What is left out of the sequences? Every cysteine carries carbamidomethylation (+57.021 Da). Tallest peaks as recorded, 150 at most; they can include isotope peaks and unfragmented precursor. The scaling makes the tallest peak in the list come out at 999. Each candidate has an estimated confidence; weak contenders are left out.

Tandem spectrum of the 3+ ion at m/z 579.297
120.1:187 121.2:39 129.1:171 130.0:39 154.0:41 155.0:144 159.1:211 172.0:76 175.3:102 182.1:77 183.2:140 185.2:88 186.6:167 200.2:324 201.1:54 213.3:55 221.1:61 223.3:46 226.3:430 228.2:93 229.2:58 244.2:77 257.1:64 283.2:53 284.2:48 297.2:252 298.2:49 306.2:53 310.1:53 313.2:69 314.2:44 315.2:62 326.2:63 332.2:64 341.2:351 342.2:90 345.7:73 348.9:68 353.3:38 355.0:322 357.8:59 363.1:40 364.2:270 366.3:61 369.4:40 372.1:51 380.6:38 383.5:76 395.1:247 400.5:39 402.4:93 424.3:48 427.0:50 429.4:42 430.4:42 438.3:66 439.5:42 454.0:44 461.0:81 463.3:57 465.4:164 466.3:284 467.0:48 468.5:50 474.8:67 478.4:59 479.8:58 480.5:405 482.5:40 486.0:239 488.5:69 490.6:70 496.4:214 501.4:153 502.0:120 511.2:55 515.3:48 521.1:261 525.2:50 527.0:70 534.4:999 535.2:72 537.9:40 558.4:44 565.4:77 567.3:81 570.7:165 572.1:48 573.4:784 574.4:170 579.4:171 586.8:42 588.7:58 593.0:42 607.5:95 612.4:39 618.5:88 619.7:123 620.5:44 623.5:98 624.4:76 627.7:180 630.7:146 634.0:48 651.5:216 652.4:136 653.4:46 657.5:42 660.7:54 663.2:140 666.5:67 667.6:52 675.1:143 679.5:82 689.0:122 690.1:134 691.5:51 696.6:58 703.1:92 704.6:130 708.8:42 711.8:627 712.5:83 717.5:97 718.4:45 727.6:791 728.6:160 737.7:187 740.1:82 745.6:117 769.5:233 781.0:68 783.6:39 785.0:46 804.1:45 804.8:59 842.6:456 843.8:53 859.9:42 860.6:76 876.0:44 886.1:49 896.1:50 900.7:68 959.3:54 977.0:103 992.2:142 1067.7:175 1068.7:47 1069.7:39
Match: QADPAWPKDPEVVQR
Confidence in the match: 0.99
Elemental formula: C77H118N22O24; Matched intensity: 39%; Precursor neutral mass: 1734.869 Da
Ion assignments: immonium W at 159.1 | y1 at 175.3 | b2-NH3 at 183.2 | b2 at 200.2 | b3-H2O at 297.2 | b3 at 315.2 | y3 at 402.4 | b5-H2O at 465.4 | b5-NH3 at 466.3 | y8(2+) at 486.0 | b9-H2O(2+) at 496.4 | y4 at 501.4 | y9(2+) at 534.4 | parent-H2O(3+) at 573.4 | b11(2+) or y10-H2O(2+) at 618.5 | y10(2+) at 627.7 | y5 at 630.7 | y11(2+) at 663.2 | y12(2+) at 711.8 | b13(2+) at 717.5 | y6 at 727.6 | y6 iso1 at 728.6 | y7 at 842.6 | y7 iso1 at 843.8 | y9 at 1067.7 | y9 iso1 at 1068.7

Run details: Sample source (organism): Methylorubrum extorquens PA1. The sample: strain: PA1; material: bacterial cells. Protease used: trypsin. Which instrument and fragmentation? Orbitrap Fusion and HCD. Fragment m/z values are accurate only to about 0.5.